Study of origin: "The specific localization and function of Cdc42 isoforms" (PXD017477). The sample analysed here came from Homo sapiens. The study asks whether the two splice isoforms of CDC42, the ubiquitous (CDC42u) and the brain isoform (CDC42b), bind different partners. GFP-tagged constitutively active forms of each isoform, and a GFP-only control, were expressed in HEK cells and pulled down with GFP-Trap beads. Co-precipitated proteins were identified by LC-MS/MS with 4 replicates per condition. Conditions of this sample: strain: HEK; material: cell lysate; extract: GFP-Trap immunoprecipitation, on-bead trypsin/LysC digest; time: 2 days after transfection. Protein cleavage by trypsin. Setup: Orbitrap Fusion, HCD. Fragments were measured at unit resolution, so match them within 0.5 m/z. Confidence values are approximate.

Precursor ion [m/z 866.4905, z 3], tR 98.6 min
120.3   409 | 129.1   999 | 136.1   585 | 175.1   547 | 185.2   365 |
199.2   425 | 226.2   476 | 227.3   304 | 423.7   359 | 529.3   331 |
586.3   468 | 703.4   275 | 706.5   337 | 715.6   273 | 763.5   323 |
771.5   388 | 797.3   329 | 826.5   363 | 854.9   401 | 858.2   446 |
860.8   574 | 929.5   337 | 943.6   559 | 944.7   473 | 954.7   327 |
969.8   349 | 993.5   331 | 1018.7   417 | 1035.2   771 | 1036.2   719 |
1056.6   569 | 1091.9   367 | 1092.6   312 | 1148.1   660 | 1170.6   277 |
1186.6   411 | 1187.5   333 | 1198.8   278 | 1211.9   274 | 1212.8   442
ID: FQREERPLFPQILATIELLQR (confidence 0.99)
Formula: C119H193N33O32 | Mass error: +0.3 ppm | Backbone bonds with an ion: 7 of 20 | Protein match: Serine/threonine-protein kinase A-Raf (ARAF, P10398)
Fragment assignments: 175.1: y1; 423.7: b6++; 529.3: y4; 860.8: precursor-H2O+++; 943.6: y8; 954.7: y16++; 1035.2: b17++; 1056.6: b8 or y9; 1091.9: b18++; 1148.1: b19++; 1211.9: b20++